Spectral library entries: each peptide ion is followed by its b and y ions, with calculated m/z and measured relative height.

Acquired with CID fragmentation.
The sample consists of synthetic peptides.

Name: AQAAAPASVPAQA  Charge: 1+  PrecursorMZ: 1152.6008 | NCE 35
386.203	8	y4+
413.214	1	b5+
485.272	3	y5+
510.267	11	b6+
581.304	22	b7+
668.336	4	b8+
740.394	51	y8+
767.405	100	b9+
811.431	9	y9+
864.457	2	b10+
882.468	3	y10+
935.495	6	b11+
953.505	4	y11+
1063.553	21	b12+
1081.564	4	y12+

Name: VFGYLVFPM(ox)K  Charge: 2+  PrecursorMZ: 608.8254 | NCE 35
247.144	19	b2+
294.148	4	y2+
304.166	13	b3+
319.173	1	y5++
391.201	51	y3+
457.246	1	y7++
467.229	16	b4+
485.757	35	y8++
538.269	100	y4+
559.291	48	y9++
580.313	85	b5+
637.338	54	y5+
679.381	65	b6+
750.422	51	y6+
826.450	26	b7+
913.485	9	y7+
923.503	1	b8+
970.507	74	y8+
1070.538	12	b9+
1117.575	4	y9+

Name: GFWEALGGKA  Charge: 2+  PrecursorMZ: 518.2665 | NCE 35
205.097	11	b2+
218.150	5	y2+
275.171	8	y3+
332.193	31	y4+
391.176	13	b3+
416.222	50	y8++
445.277	19	y5+
473.743	42	b9++
489.756	4	y9++
520.219	1	b4+
591.256	28	b5+
645.357	22	y7+
704.340	100	b6+
761.362	11	b7+
818.383	14	b8+
831.436	31	y8+
946.478	32	b9+

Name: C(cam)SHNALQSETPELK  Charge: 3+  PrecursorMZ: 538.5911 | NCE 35
243.650	5	y4++
248.070	2	b2+
260.197	17	y2+
285.608	8	b5++
294.174	2	y5++
342.150	38	b6++
358.695	2	y6++
389.239	12	y3+
402.211	18	y7++
406.179	88	b7++
449.695	25	b8++
466.240	45	y8++
486.292	35	y4+
499.172	5	b4+
514.217	67	b9++
522.782	7	y9++
564.741	32	b10++
570.209	23	b5+
587.340	67	y5+
613.267	5	b11++
615.322	3	y11++
677.788	17	b12++
683.293	58	b6+
683.852	18	y12++
716.383	37	y6+
727.368	3	y13++
734.330	13	b13++
803.415	100	y7+
811.352	22	b7+
898.384	2	b8+
931.473	22	y8+

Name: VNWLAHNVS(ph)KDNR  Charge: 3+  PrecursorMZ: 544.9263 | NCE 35
175.119	2	y1+
214.119	11	b2+
266.646	2	y4++
289.162	31	y2+
350.145	3	y5++
400.198	11	b3+
404.189	2	y3+
456.700	3	y7++
467.748	8	b8++
525.230	7	y8++
532.284	5	y4+
560.748	19	y9++
584.319	2	b5+
615.295	7	b10++
617.290	24	y10++
672.808	17	b11++
699.282	2	y5+
710.330	100	y11++
721.378	2	b6+
729.830	1	b12++
767.352	21	y12++
934.489	3	b8+

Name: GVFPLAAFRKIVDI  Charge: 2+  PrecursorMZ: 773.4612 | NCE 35
304.166	3	b3+
346.197	1	y3+
401.218	3	b4+
514.302	2	b5+
516.814	3	y9++
544.324	1	b10++
573.356	3	y10++
585.340	8	b6+
587.376	5	y5+
600.866	29	b11++
621.882	100	y11++
650.400	15	b12++
656.377	7	b7+
695.416	53	y12++
707.914	90	b13++
743.477	7	y6+
744.951	13	y13++
803.445	3	b8+
890.546	11	y7+
959.546	6	b9+
961.583	21	y8+
1032.620	17	y9+
1087.641	10	b10+
1145.704	6	y10+
1200.725	6	b11+
1242.757	25	y11+
1389.825	1	y12+